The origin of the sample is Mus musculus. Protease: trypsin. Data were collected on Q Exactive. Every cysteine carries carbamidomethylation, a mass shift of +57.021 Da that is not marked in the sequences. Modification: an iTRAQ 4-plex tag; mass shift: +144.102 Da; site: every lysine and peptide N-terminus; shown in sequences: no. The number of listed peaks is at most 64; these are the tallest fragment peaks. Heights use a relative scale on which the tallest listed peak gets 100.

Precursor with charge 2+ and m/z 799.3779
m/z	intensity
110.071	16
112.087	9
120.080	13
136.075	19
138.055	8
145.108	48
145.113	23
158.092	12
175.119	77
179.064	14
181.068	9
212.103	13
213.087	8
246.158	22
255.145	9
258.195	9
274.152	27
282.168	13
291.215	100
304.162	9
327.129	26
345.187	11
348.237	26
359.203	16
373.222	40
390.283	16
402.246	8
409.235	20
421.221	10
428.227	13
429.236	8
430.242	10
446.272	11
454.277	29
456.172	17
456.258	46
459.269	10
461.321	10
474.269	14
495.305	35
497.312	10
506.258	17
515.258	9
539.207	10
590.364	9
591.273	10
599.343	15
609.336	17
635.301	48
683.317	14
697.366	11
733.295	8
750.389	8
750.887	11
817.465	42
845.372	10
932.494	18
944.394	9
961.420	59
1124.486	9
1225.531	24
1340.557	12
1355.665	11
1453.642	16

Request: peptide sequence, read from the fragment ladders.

From precursor m/z 799.3779 and charge 2+, the neutral mass comes to 1596.741 Da.

Stepping through the y ions from the C-terminus, beginning from water plus a proton (19.018):
y1 175.119: +156.101 = R
y2 304.162: +129.043 = E
y4 506.258: +202.096 = a gap, perhaps A + M, or T + T
y5 635.301: +129.043 = E
y? 961.420: +326.119 = a mass that would fit Y + Y
y? 1124.486: +163.066 = Y
y? 1225.531: +101.045 = T
y? 1340.557: +115.026 = D
Delta (MH+ - last y): 257.19 = L/I with the terminal +144.10

The b ladder begins at 1.007 (a proton) and is read from the N-terminus:
b1 258.195: +257.188 = L/I with the terminal +144.10
b2 373.222: +115.027 = D
b3 474.269: +101.047 = T

Together the steps give LDTY[326.119]E[202.096]ER, with each open stretch written as its mass. Any L could be I.

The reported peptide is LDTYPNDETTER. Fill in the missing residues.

326.119 Da is PND, whose residues add up to 326.123.
202.096 Da is TT, whose residues add up to 202.095.
Its calculated mass is 1596.739 Da, and the precursor gives 1596.741.

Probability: 99%
Fragment matches: [(112.087, "imm R-NH3"), (136.075, "imm Y"), (145.108, "cleaved tag"), (158.092, "y1-NH3"), (175.119, "y1"), (258.195, "b1"), (304.162, "y2"), (327.129, "int. PND"), (373.222, "b2"), (446.272, "a3"), (456.172, "int. PNDE"), (456.258, "b3-H2O"), (474.269, "b3"), (506.258, "y4"), (635.301, "y5"), (733.295, "y6-NH3"), (944.394, "y8-NH3"), (961.420, "y8"), (1124.486, "y9"), (1225.531, "y10"), (1340.557, "y11")]